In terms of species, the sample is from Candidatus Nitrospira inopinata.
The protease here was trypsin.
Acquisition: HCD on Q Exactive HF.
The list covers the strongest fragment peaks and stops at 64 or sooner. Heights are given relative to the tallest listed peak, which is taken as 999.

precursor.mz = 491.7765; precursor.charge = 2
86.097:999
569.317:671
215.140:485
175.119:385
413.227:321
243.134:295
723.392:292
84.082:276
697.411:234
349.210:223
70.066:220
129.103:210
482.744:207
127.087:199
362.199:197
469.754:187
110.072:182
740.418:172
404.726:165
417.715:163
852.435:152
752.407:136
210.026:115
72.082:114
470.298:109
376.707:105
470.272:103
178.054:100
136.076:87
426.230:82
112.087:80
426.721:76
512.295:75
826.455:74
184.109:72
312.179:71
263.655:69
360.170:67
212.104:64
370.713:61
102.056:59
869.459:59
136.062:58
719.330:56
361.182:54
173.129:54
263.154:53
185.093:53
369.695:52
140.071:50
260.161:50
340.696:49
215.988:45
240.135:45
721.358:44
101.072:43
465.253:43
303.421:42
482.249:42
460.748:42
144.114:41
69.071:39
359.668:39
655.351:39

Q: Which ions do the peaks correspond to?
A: 72.082 -> imm. V; 86.097 -> imm. L/I; 102.056 -> imm. E; 110.072 -> imm. H; 112.087 -> imm. R-17; 175.119 -> y1; 215.140 -> a2; 243.134 -> b2; 312.179 -> y2; 362.199 -> y6-17(2+); 370.713 -> y6(2+); 413.227 -> y3; 426.230 -> y7-18(2+); 426.721 -> y7-17(2+); 512.295 -> y4; 569.317 -> y5; 723.392 -> y6-17; 740.418 -> y6; 852.435 -> y7-17; 869.459 -> y7

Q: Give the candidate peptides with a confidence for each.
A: IEK(carb)GVTHR - probable

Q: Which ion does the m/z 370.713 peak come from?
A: The identity of the m/z 370.713 peak is y6(2+): the last 6 residues (KGVTHR), charge 2+.

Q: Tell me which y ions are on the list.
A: y1, y2, y3, y4, y5, y6 and y7.